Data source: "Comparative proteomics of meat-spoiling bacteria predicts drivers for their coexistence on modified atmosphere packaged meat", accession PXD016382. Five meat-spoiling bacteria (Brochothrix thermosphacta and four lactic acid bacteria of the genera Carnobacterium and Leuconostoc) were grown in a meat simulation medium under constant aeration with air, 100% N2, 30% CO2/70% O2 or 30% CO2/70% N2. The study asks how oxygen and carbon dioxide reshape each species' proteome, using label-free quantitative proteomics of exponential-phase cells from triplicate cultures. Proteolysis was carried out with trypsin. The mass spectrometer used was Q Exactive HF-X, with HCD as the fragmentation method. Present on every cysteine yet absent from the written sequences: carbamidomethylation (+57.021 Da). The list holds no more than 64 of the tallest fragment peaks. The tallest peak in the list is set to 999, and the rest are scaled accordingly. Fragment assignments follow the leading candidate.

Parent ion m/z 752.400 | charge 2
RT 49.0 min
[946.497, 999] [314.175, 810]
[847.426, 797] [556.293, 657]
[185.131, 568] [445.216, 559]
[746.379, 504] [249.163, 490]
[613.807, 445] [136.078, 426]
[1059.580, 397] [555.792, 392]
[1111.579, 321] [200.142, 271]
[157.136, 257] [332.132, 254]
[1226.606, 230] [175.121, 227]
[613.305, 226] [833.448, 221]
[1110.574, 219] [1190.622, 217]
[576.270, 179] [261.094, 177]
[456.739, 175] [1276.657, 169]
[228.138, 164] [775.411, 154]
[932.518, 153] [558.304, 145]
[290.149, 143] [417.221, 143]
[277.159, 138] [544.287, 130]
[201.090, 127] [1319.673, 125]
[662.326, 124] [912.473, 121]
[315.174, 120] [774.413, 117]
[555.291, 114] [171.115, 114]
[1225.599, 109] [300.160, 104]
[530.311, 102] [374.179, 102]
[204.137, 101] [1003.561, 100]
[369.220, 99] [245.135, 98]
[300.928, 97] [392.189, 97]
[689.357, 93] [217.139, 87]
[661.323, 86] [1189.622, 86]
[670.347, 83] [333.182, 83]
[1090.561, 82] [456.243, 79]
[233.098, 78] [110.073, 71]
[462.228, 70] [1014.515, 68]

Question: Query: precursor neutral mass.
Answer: 1502.785 Da, obtained as 2 × (m/z − 1.00728).

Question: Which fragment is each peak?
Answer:
204.137 → y2 +GK
333.182 → y3 +E
462.228 → y4 +E
576.270 → y5 +N
689.357 → y6 +L
746.379 → y7 +G
847.426 → y8 +T
946.497 → y9 +V
1059.580 → y10 +I
1190.622 → y11 +M
1319.673 → y12 +E
185.131 → b2 +IA
314.175 → b3 +E
445.216 → b4 +M
558.304 → b5 +I
315.174 → y3-H2O
157.136 → a2
417.221 → a4
530.311 → a5
171.115 → int GL
201.090 → int AE
217.139 → int MI-CO
233.098 → int EM-CO
245.135 → int MI
261.094 → int EM
332.132 → int AEM
374.179 → int EMI

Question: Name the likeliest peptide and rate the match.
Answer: IAEMIVTGLNEEGK (firm)
Probably mixed in: NLSDAAVSTVEIER (2+), giving y1 175.121, b2 228.138, y7 833.448, y8 932.518, y9 1003.561, y11 1189.622, y12 1276.657